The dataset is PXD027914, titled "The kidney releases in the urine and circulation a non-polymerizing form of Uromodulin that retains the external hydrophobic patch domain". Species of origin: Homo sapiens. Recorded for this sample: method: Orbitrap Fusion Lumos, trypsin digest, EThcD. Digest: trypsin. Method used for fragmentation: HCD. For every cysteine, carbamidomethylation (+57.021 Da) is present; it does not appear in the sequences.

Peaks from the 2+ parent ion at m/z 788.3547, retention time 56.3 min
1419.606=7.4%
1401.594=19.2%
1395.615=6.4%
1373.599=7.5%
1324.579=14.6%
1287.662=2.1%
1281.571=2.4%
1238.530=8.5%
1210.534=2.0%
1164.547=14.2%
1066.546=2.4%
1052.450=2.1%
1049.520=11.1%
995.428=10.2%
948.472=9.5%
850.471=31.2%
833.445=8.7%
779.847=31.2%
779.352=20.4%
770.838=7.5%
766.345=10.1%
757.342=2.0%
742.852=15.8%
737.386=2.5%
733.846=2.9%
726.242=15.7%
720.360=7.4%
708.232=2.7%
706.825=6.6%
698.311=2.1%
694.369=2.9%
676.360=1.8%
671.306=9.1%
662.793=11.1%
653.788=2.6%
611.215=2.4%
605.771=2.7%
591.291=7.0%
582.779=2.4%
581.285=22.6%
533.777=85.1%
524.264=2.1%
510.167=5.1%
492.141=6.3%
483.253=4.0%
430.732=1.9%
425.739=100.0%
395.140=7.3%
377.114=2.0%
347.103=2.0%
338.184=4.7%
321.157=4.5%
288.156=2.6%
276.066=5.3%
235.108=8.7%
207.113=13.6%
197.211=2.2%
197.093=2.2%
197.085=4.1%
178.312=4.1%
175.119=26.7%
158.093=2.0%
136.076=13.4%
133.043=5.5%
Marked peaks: 133.043 immonium C(cam), 136.076 immonium Y, 158.093 y1-17, 175.119 y1, 207.113 a2, 235.108 b2, 276.066 int. CD, 321.157 y2-17, 338.184 y2, 347.103 int. ACD, 377.114 int. CDT, 395.140 b3, 425.739 y6^2, 483.253 y7^2, 492.141 int. CDTD, 510.167 b4, 524.264 y3, 533.777 y8^2, 581.285 y4, 582.779 y9-17^2, 591.291 y9^2, 611.215 b5, 662.793 y10-17^2, 671.306 y10^2, 698.311 y11-17^2, 706.825 y11^2, 708.232 b6-18, 720.360 y5-17, 726.242 b6, 737.386 y5, 779.352 parent-18^2, 779.847 parent-17^2, 833.445 y6-17, 850.471 y6, 948.472 y7-17, 995.428 b8, 1049.520 y8-17, 1052.450 b9, 1066.546 y8, 1164.547 y9-17, 1210.534 a10, 1238.530 b10, 1324.579 y10-17, 1373.599 a11, 1395.615 y11-17, 1401.594 b11
Candidate sequences:
* YACDTDLRGWYR (very strong)
Modified residues: only the fixed ones; Molecular formula: C69H98N20O21S; Monoisotopic mass: 1574.6936 Da; Precursor error: +0.8 ppm; Intensity explained: 88%; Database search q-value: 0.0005; Source protein: Uromodulin (UMOD, P07911); Protein's organism: Homo sapiens; Neutral mass: 1574.695 Da; Specificity: one end was not made by the enzyme; Order not fixed by the main ion series: none